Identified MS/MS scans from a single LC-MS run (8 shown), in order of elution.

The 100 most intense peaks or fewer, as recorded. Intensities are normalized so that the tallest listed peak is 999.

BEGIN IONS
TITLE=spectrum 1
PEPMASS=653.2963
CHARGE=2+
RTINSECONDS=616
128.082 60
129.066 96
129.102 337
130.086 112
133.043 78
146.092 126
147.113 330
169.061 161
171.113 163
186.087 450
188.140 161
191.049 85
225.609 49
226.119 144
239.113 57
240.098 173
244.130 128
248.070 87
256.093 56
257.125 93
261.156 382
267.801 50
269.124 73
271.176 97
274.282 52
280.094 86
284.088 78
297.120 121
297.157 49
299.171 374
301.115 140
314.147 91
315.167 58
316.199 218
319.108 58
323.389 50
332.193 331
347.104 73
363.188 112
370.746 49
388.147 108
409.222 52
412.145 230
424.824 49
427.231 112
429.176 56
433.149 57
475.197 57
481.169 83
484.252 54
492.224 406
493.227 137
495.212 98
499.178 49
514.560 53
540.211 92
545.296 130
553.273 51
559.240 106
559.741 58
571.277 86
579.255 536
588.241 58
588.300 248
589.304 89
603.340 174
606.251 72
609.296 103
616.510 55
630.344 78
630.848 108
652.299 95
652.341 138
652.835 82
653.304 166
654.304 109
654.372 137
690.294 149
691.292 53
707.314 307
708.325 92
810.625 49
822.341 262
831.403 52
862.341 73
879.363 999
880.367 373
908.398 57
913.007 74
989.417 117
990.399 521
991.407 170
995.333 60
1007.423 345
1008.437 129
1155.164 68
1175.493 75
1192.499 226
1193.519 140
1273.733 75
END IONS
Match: IGQQGDQSC[Carbamidomethyl]ANK
How sure: 99%
PTMs: carbamidomethylation on C9 | Elemental formula: C50H84N18O21S | Calculated monoisotopic mass: 1304.5779 Da | Precursor error: +0.1 ppm | Intensity explained: 61% | Residues the ladder does not order: none
Identified fragments:
129.102  y1-18
130.086  y1-17
133.043  immonium C(cam)
147.113  y1
171.113  b2
186.087  int(GQ)
244.130  y2-17
248.070  int(SC[Carbamidomethyl])
257.125  int(QQ)
261.156  y2
271.176  a3
299.171  b3
301.115  int(QGD)
314.147  int(GQQ)
315.167  y3-17
319.108  int(SC[Carbamidomethyl]A)
332.193  y3
388.147  int(GDQS)
409.222  b4-18
427.231  b4
429.176  int(QQGD)
433.149  int(SC[Carbamidomethyl]AN)
475.197  y4-17
484.252  b5
492.224  y4
493.227  y4 iso1
495.212  y9-18(2+)
559.240  y10-18(2+)
559.741  y10-18(2+) iso1
579.255  y5
588.241  y11-17(2+)
690.294  y6-17
691.292  y6-17 iso1
707.314  y6
822.341  y7
862.341  y8-17
879.363  y8
880.367  y8 iso1
989.417  y9-18
990.399  y9-17
991.407  y9-17 iso1
1007.423  y9
1192.499  y11

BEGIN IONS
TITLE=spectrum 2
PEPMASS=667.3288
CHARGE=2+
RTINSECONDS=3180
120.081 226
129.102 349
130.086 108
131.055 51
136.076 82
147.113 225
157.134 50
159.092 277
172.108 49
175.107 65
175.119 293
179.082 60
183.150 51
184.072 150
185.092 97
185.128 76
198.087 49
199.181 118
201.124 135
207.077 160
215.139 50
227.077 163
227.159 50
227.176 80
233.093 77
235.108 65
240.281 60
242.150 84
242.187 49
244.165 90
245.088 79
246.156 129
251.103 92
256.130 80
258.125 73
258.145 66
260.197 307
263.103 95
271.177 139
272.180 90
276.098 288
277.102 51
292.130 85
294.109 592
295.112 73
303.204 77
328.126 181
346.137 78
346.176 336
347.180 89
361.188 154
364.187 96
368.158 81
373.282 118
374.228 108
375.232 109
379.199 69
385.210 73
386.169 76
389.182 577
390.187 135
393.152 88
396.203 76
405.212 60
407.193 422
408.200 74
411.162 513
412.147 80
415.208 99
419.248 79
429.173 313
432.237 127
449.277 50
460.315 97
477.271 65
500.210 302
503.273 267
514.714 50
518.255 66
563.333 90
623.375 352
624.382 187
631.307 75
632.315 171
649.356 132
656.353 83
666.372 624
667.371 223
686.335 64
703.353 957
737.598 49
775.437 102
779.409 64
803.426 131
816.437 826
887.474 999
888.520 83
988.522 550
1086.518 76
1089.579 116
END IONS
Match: [Carbamyl]-SNTTAIAEAWAR
How sure: 99%
PTMs: carbamylation on the N-terminus | Elemental formula: C56H88N18O20 | Calculated monoisotopic mass: 1332.6422 Da | Precursor error: +0.6 ppm | Intensity explained: 36% | Residues the ladder does not order: S1-N2
Identified fragments:
159.092  immonium W
175.119  y1
227.077  b2-18
245.088  b2
246.156  y2
328.126  b3-18
346.137  b3
385.210  int(AIAE)
415.208  y3-17
429.173  b4-18
432.237  y3
500.210  b5-18
503.273  y4
631.307  b6
632.315  y5
703.353  y6
816.437  y7
887.474  y8
988.522  y9
1089.579  y10

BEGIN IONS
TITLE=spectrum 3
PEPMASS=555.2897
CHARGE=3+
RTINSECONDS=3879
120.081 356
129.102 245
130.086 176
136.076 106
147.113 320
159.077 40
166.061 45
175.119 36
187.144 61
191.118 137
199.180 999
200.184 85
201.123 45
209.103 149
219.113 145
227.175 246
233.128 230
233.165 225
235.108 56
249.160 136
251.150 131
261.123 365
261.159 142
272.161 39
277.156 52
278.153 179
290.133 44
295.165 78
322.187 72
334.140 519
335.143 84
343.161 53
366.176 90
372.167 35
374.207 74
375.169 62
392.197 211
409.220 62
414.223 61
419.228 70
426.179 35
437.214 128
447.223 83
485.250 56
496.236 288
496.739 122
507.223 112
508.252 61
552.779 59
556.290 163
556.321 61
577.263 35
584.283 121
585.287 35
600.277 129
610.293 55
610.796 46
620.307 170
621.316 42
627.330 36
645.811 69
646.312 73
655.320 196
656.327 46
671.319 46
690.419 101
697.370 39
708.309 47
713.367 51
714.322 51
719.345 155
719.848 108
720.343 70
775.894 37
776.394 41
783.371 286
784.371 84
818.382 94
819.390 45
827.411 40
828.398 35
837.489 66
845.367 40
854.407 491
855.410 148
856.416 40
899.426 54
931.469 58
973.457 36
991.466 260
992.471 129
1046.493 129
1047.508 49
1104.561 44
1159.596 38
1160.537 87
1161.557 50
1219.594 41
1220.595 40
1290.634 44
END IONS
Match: ILFADLHAYLDNMK
How sure: 99%
PTMs: none | Elemental formula: C77H118N18O21S | Calculated monoisotopic mass: 1662.8440 Da | Precursor error: +2.0 ppm | Intensity explained: 73% | Residues the ladder does not order: none
Identified fragments:
120.081  immonium F
129.102  y1-18
130.086  y1-17
136.076  immonium Y
147.113  y1
191.118  int(FA-28)
199.180  a2
200.184  a2 iso1
209.103  int(HA)
219.113  int(FA)
227.175  b2
233.165  int(LF-28)
235.108  int(AY)
249.160  int(YL-28)
251.150  int(LH)
261.123  y2-17
261.159  int(LF)
277.156  int(YL)
278.153  y2
322.187  int(LHA)
334.140  int(FAD)
335.143  int(FAD) iso1
343.161  int(LDN)
366.176  int(DLH)
372.167  int(HAY)
375.169  y3-17
392.197  y3
437.214  int(ADLH)
447.223  int(LFAD)
485.250  int(LHAY)
496.236  y8(2+)
496.739  y8(2+) iso1
507.223  y4
552.779  y9(2+)
610.293  y10(2+)
610.796  y10(2+) iso1
620.307  y5
621.316  y5 iso1
645.811  y11(2+)
646.312  y11(2+) iso1
719.345  y12(2+)
719.848  y12(2+) iso1
720.343  y12(2+) iso2
775.894  y13(2+)
776.394  y13(2+) iso1
783.371  y6
784.371  y6 iso1
854.407  y7
855.410  y7 iso1
856.416  y7 iso2
973.457  y8-18
991.466  y8
992.471  y8 iso1

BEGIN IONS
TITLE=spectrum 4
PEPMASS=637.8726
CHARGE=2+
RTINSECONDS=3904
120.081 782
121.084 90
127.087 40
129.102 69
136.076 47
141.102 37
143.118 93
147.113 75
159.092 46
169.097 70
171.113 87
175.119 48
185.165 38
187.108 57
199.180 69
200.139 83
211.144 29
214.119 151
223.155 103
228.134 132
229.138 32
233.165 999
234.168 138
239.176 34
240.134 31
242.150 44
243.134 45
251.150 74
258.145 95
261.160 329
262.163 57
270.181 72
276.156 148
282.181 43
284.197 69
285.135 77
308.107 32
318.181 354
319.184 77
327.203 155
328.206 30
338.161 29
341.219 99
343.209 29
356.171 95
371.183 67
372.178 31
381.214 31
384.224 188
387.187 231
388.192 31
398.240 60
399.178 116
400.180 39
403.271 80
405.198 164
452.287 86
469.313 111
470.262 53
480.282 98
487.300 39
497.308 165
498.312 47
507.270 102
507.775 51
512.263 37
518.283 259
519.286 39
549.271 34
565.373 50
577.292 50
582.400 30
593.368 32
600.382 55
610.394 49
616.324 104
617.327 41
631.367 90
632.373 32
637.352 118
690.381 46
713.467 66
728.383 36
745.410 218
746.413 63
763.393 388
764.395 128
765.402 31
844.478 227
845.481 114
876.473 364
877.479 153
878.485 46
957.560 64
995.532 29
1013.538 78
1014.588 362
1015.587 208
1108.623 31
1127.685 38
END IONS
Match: FLGLVNIIEEK
How sure: 99%
PTMs: none | Elemental formula: C60H99N13O17 | Calculated monoisotopic mass: 1273.7282 Da | Precursor error: +1.9 ppm | Intensity explained: 62% | Residues the ladder does not order: F1-L2
Identified fragments:
120.081  immonium F
121.084  immonium F iso1
129.102  y1-18
143.118  int(LG-28)
147.113  y1
171.113  int(LG)
200.139  int(NI-28)
214.119  int(VN)
228.134  int(NI)
229.138  int(NI) iso1
233.165  a2
234.168  a2 iso1
243.134  int(IE)
258.145  y2-18
261.160  b2
262.163  b2 iso1
270.181  int(GLV)
276.156  y2
284.197  int(LGL)
318.181  b3
319.184  b3 iso1
327.203  int(LVN)
328.206  int(LVN) iso1
341.219  int(NII)
372.178  int(IEE)
384.224  int(GLVN)
387.187  y3-18
388.192  y3-18 iso1
405.198  y3
470.262  int(NIIE)
518.283  y4
519.286  y4 iso1
631.367  y5
632.373  y5 iso1
728.383  y6-17
745.410  y6
746.413  y6 iso1
844.478  y7
845.481  y7 iso1
957.560  y8
1014.588  y9
1015.587  y9 iso1

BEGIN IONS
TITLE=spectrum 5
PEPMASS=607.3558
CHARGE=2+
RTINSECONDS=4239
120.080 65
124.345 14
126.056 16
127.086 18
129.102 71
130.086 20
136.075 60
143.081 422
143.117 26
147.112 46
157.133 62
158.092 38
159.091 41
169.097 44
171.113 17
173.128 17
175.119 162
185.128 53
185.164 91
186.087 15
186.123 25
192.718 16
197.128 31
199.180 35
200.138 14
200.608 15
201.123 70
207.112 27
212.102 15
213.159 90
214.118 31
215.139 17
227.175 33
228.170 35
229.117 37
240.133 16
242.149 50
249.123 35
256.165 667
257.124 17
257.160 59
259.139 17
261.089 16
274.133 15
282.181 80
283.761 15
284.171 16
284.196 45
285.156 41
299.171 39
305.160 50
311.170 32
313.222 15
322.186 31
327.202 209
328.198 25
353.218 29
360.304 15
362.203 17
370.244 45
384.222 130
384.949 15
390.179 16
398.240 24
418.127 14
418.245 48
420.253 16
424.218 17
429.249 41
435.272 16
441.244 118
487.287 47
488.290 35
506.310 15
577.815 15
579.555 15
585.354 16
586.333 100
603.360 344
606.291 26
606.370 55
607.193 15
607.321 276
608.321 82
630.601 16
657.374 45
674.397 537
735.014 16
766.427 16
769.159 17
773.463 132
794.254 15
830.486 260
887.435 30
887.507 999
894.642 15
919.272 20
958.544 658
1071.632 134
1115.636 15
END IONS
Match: [Carbamyl]-VLAGGVAPALFR
How sure: 99%
PTMs: carbamylation on the N-terminus | Elemental formula: C56H92N16O14 | Calculated monoisotopic mass: 1212.6979 Da | Precursor error: -0.7 ppm | Intensity explained: 74% | Residues the ladder does not order: none
Identified fragments:
120.080  immonium F
143.081  b1
143.117  int(VA-28)
157.133  int(LA-28)
158.092  y1-17
169.097  int(AP)
171.113  int(VA)
175.119  y1
185.128  int(LA)
186.087  int(AGG)
214.118  int(GGV)
228.170  a2
240.133  int(APA)
242.149  int(LAG)
256.165  b2
282.181  int(PAL)
285.156  int(AGGV)
299.171  int(LAGG)
305.160  y2-17
322.186  y2
327.202  b3
353.218  int(APAL)
384.222  b4
418.245  y3-17
429.249  int(PALF)
435.272  y3
441.244  b5
506.310  y4
586.333  y5-17
603.360  y5
657.374  y6-17
674.397  y6
773.463  y7
830.486  y8
887.507  y9
958.544  y10
1071.632  y11

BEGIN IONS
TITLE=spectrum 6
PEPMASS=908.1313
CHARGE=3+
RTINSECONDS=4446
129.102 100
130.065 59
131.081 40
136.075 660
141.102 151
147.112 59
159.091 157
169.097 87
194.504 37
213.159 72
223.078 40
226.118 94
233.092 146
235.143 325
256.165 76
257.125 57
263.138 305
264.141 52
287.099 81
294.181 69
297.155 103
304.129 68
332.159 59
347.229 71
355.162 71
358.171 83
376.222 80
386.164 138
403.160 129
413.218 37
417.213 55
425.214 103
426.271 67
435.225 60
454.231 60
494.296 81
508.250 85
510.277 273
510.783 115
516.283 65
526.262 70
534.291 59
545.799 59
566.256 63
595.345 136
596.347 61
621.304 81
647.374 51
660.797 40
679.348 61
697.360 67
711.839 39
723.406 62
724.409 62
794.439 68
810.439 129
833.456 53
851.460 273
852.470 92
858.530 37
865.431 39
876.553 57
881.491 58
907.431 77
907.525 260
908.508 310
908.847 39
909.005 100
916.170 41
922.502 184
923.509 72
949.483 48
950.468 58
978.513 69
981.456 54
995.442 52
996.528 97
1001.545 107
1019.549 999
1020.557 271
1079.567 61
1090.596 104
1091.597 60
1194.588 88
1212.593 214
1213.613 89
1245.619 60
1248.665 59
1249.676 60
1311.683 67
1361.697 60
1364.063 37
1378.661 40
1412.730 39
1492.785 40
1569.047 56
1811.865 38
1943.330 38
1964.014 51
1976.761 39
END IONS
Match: YVLGTYLWTDVYSAAPAGAQTFSLK
How sure: 99%
PTMs: none | Elemental formula: C129H188N28O37 | Calculated monoisotopic mass: 2721.3690 Da | Precursor error: +1.1 ppm | Intensity explained: 68% | Residues the ladder does not order: Y1-V2, G4-T5, T9-D10, V11-Y12, S13-A14, S23-L24
Identified fragments:
129.102  y1-18
136.075  immonium Y
141.102  int(AP-28)
147.112  y1
159.091  immonium W
169.097  int(AP)
213.159  int(VL)
226.118  int(PAG)
235.143  a2
257.125  int(GAQ)
263.138  b2
264.141  b2 iso1
297.155  int(APAG)
347.229  y3
358.171  int(GAQT)
376.222  b3
403.160  int(WTD)
425.214  int(PAGAQ)
435.225  int(LGTY)
494.296  y4
510.277  y10(2+)
510.783  y10(2+) iso1
516.283  b5-18
526.262  int(PAGAQT)
534.291  b5
545.799  y11(2+)
595.345  y5
596.347  y5 iso1
679.348  b6-18
697.360  b6
723.406  y6
794.439  y7
810.439  b7
833.456  y8-18
851.460  y8
852.470  y8 iso1
922.502  y9
923.509  y9 iso1
978.513  b8-18
996.528  b8
1001.545  y10-18
1019.549  y10
1020.557  y10 iso1
1079.567  b9-18
1090.596  y11
1091.597  y11 iso1
1194.588  b10-18
1212.593  b10
1248.665  y13
1249.676  y13 iso1
1361.697  precursor(2+)
1492.785  y15-18

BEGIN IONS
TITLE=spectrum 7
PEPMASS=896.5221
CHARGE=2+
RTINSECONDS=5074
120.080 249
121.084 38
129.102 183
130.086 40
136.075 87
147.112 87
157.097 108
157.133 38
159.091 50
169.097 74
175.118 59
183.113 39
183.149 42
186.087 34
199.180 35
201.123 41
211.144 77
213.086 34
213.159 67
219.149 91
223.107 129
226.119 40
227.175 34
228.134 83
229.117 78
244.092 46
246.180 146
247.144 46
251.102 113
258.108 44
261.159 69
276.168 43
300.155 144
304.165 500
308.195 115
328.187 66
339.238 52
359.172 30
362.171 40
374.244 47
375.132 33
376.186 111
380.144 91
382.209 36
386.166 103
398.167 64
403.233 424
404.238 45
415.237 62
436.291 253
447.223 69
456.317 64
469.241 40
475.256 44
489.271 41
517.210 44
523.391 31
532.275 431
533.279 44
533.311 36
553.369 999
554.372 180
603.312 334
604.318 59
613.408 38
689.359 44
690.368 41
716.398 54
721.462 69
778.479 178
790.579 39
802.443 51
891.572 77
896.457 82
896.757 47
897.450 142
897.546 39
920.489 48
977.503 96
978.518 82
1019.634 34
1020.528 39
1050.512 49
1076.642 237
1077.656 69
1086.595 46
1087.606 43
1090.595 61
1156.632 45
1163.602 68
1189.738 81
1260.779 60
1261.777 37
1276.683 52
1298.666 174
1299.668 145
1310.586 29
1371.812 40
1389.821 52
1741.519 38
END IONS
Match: [Carbamyl]-LFVEALGQIGPAPPLKV
How sure: 99%
PTMs: carbamylation on the N-terminus | Elemental formula: C85H138N20O22 | Calculated monoisotopic mass: 1791.0295 Da | Precursor error: +0.1 ppm | Intensity explained: 63% | Residues the ladder does not order: P11-A12, P14-L15, K16-V17
Identified fragments:
120.080  immonium F
121.084  immonium F iso1
129.102  a1
157.097  b1
169.097  int(PA)
183.149  int(PL-28)
186.087  int(GQ)
201.123  int(VE-28)
211.144  int(PL)
219.149  int(FV-28)
226.119  int(GPA)
229.117  int(VE)
246.180  y2
247.144  int(FV)
276.168  a2
300.155  int(VEA)
304.165  b2
308.195  int(PPL)
339.238  int(PLK)
376.186  int(FVE)
403.233  b3
404.238  b3 iso1
436.291  int(PPLK)
447.223  int(FVEA)
456.317  y4
532.275  b4
533.279  b4 iso1
553.369  y5
554.372  y5 iso1
603.312  b5
604.318  b5 iso1
716.398  b6
721.462  y7
778.479  y8
891.572  y9
1019.634  y10
1076.642  y11
1189.738  y12
1260.779  y13
1261.777  y13 iso1
1371.812  y14-18
1389.821  y14

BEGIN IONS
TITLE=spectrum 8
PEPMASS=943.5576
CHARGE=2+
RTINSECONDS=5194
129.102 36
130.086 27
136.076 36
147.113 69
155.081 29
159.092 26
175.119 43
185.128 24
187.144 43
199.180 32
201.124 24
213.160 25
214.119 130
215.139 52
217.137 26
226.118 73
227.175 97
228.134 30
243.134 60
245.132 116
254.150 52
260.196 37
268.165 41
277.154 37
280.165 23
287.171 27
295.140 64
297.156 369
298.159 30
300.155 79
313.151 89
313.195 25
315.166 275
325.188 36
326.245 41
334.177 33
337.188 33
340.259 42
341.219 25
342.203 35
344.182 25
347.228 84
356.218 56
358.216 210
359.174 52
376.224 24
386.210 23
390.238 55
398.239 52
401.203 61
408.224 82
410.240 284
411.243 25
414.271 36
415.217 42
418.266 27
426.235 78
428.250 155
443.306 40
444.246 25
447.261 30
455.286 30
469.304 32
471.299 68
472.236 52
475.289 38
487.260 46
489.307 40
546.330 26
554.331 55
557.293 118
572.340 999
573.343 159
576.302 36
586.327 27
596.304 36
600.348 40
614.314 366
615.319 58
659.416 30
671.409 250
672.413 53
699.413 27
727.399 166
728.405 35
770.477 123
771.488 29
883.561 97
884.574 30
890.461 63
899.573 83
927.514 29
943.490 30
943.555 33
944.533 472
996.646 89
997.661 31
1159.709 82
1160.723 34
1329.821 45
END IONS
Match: [Carbamyl]-VATLEGLYLLVVPGASIK
How sure: 99%
PTMs: carbamylation on the N-terminus | Elemental formula: C88H148N20O25 | Calculated monoisotopic mass: 1885.0925 Da | Precursor error: +4.3 ppm | Intensity explained: 71% | Residues the ladder does not order: V1-A2
Identified fragments:
129.102  y1-18
130.086  y1-17
136.076  immonium Y
147.113  y1
155.081  int(PG)
187.144  int(TL-28)
199.180  int(LL-28)
201.124  int(SI)
213.160  int(LV)
214.119  b2
215.139  int(TL)
226.118  int(PGA)
227.175  int(LL)
243.134  int(LE)
254.150  int(VPG)
260.196  y2
277.154  int(LY)
287.171  a3
297.156  b3-18
298.159  b3-18 iso1
300.155  int(LEG)
313.151  int(PGAS)
315.166  b3
325.188  int(VPGA)
326.245  int(LLV)
334.177  int(GLY)
344.182  int(TLE)
347.228  y3
390.238  int(LYL)
401.203  int(TLEG)
410.240  b4-18
411.243  b4-18 iso1
415.217  int(ATLE)
418.266  y4
426.235  int(PGASI)
428.250  b4
447.261  int(GLYL)
475.289  y5
489.307  int(YLLV)
554.331  y6-18
557.293  b5
572.340  y6
573.343  y6 iso1
596.304  b6-18
614.314  b6
615.319  b6 iso1
671.409  y7
672.413  y7 iso1
727.399  b7
728.405  b7 iso1
770.477  y8
883.561  y9
890.461  b8
943.555  precursor(2+)
996.646  y10
1159.709  y11
1329.821  y13

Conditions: Organism(s): Homo sapiens. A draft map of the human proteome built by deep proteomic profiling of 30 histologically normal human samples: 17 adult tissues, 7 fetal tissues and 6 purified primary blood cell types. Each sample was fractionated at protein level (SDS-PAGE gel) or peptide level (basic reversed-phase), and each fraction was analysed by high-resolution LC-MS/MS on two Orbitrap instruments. Sample conditions: clinical group: histologically normal; time: adult; material: monocytes; extract: basic reversed-phase peptide fractionation; method: basic reversed-phase fractionation, LTQ Orbitrap Elite; fraction: 06. Which fragmentation method? HCD.